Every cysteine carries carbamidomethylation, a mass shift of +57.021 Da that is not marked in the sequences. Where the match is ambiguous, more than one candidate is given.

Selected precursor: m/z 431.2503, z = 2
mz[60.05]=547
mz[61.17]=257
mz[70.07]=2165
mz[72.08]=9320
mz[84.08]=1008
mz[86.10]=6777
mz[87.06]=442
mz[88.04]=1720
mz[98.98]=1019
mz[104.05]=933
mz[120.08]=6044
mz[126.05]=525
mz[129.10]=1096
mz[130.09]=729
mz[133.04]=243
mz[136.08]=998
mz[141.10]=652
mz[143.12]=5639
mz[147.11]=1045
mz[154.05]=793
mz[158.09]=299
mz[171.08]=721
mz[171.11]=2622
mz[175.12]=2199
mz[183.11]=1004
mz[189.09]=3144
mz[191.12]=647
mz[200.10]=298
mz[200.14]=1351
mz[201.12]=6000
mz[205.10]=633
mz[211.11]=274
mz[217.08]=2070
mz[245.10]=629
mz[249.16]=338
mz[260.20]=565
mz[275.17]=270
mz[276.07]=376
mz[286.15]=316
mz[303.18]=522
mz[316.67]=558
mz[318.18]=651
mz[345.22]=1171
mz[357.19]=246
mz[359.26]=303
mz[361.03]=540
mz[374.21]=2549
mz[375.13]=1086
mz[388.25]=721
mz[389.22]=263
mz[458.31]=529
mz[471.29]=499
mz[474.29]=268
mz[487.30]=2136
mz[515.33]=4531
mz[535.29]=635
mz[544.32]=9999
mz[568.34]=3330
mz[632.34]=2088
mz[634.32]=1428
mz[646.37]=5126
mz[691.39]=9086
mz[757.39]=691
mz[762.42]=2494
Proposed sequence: VAFGLAQR (confidence 99%)
Modifications: none | Elemental formula: C39H64N12O10 | Precursor mass error: -0.9 ppm | Cleavages seen: 7 of 7 | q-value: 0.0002 | Order not fixed by the main ion series: none
What each peak is: y1 = 175.12, y2 = 303.18, y3 = 374.21, y4 = 487.30, y5 = 544.32, y6 = 691.39, y7 = 762.42, b2 = 171.11, b3 = 318.18, y1-17 = 158.09, y2-17 = 286.15, b4-18 = 357.19, a2 = 143.12, int. AQ = 200.10, int. FG = 205.10, int. AFGL = 389.22, immonium V = 72.08, immonium L/I = 86.10, immonium F = 120.08
Apparently also in the isolation window: DLPM(+15.99)LGAK, charge 2, m/z 430.73; its peaks: y1 = 147.11, y3 = 275.17, y4 = 388.25, y5 = 535.29, y6 = 632.34

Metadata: Source organism: Schistosoma mansoni. Conditions of this sample: material: esophageal fragment of adult worm; time: adult, 45 days after mouse infection. Digestion: trypsin. Instrument: Q Exactive HF.